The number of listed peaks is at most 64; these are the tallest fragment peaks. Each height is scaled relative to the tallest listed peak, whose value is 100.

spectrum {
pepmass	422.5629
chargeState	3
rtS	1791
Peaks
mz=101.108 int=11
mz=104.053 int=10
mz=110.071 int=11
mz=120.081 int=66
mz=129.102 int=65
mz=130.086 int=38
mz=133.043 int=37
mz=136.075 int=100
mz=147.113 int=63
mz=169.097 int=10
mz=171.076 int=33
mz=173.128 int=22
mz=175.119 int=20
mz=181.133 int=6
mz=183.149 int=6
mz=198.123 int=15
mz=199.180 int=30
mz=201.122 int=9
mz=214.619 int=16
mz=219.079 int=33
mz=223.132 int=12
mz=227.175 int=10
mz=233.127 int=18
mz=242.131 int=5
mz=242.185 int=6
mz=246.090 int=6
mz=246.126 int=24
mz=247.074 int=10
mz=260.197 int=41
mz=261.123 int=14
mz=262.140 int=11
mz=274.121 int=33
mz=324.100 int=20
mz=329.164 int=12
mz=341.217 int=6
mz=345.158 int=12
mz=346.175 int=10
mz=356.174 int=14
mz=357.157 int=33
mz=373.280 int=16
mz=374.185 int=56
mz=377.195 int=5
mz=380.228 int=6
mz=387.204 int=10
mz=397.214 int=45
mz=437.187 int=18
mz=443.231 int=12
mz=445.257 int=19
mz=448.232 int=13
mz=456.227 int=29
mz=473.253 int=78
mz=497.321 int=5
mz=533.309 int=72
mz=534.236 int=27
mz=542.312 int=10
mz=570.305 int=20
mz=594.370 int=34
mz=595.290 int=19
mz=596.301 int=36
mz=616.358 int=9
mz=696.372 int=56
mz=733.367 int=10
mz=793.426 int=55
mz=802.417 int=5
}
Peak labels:
y(1): 147.113
y(2): 260.197
y(3): 373.280
y(4): 533.309
y(5): 696.372
y(6): 793.426
y(6)++: 397.214
b(3): 374.185
b(4): 473.253
b(5): 570.305
b(6): 733.367
y(1)-H2O: 129.102
y(1)-NH3: 130.086
y(2)-H2O: 242.185
b(2)-H2O: 242.131
b(3)-H2O: 356.174
b(3)-NH3: 357.157
b(4)-NH3: 456.227
a(1): 101.108
a(4): 445.257
a(5): 542.312
II-CO internal: 199.180
II internal: 227.175
PY-CO internal: 233.127
MN internal: 246.090
C(cam)I-CO internal: 246.126
PY internal: 261.123
C(cam)I internal: 274.121
YC(cam) internal: 324.100
MNV internal: 345.158
C(cam)II internal: 387.204
YC(cam)I internal: 437.187
PYC(cam)I internal: 534.236
Imm-M: 104.053
Imm-C(cam): 133.043
Imm-Y: 136.075
Likeliest peptide: KMNVPYC(cam)IIK, 99%
Calculated monoisotopic mass: 1264.6672 Da; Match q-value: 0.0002; Measured neutral mass: 1264.667 Da

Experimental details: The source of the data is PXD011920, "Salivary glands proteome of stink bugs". Sample conditions: material: salivary glands (mature females); extract: soluble protein, trypsin digest. Proteolytic enzyme: trypsin. The instrument in this experiment was Q Exactive Plus.